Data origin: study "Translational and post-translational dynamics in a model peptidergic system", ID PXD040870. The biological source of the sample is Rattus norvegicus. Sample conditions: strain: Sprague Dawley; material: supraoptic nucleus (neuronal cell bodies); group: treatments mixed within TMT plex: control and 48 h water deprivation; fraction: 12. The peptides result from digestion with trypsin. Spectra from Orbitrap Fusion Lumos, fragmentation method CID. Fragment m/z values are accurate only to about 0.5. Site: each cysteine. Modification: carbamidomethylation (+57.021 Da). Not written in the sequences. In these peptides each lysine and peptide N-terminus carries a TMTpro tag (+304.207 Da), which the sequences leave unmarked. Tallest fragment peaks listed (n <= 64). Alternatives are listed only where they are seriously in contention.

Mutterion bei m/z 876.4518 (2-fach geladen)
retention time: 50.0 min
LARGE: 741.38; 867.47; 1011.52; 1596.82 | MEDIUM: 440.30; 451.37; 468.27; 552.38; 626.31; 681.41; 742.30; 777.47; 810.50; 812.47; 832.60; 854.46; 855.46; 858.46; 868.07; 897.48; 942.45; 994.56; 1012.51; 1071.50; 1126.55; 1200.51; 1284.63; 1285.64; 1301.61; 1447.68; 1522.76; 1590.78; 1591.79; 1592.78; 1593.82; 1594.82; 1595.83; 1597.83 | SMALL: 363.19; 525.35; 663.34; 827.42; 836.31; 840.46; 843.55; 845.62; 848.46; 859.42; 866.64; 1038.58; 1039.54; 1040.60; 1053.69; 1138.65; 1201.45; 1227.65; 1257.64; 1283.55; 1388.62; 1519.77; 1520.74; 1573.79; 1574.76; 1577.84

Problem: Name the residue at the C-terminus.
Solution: That is lysine (K).

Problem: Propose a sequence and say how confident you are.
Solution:
1. YGTDNSEETK (prob. 99%)

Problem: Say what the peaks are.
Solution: 440.30 a1+, 451.37 y1+, 468.27 b1+, 525.35 b2+, 552.38 y2+, 626.31 b3+, 663.34 y3-H2O+, 681.41 y3+, 741.38 b4+, 742.30 b4+ 13C, 810.50 y4+, 827.42 a5+, 855.46 b5+, 867.47 precursor-H2O++, 897.48 y5+, 942.45 b6+, 994.56 y6-NH3+, 1011.52 y6+, 1012.51 y6+ 13C, 1071.50 b7+, 1126.55 y7+, 1200.51 b8+, 1201.45 b8+ 13C, 1227.65 y8+, 1283.55 b9-H2O+, 1284.63 y9+, 1285.64 y9+ 13C, 1301.61 b9+

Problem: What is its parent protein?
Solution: Mimecan (Ogn, A0ABK0M5J2), residues 139 to 148.

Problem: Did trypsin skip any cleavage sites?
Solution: Count: 0.